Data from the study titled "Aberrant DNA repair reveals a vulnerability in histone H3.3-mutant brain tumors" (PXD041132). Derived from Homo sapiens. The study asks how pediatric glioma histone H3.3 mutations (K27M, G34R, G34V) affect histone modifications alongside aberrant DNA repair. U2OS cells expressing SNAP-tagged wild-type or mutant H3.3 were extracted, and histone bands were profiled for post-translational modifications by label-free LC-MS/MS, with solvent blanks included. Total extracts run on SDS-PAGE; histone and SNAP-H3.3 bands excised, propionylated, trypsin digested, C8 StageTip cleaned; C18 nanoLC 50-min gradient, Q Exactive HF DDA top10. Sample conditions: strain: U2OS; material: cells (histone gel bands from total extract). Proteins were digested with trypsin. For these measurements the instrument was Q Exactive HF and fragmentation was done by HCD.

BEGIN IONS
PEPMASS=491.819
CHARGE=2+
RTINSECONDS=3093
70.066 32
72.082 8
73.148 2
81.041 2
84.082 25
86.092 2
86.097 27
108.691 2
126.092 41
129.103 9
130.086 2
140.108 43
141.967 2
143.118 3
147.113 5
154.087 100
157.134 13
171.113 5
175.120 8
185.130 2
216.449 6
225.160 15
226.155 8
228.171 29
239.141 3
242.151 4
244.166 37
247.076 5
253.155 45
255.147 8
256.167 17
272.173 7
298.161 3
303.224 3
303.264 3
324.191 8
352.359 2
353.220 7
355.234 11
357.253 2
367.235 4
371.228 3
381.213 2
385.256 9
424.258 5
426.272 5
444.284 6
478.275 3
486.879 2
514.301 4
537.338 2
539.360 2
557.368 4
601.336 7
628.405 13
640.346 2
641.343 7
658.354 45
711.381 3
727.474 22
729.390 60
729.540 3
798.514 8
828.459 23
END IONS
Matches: {"K(prop)AVAISLPK": 0.90}
Modifications: propionylation on K1 | Molecular formula: C46H83N11O12 | Calculated monoisotopic mass: 981.6223 Da | Intensity explained: 37% | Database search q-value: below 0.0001 | From protein: Serpin H1 (SERPINH1, P50454) | Observed mass: 981.623 Da | Order not shown by the fragments: none
Peak labels: 244.166 [y2], 70.066 [P immonium], 228.171 [a2], 86.097 [L/I immonium], 84.082 [K-NH3 immonium], 727.474 [y7], 256.167 [b2], 157.134 [a1], 628.405 [y6], 355.234 [b3], 129.103 [y1-H2O], 226.155 [y2-H2O], 798.514 [y8], 72.082 [V immonium], 444.284 [y4], 147.113 [y1], 426.272 [b4], 242.151 [int(AVA)], 557.368 [y5], 371.228 [int(VAIS)], 239.141 [b2-NH3], 357.253 [y3], 130.086 [y1-NH3], 539.360 [b5]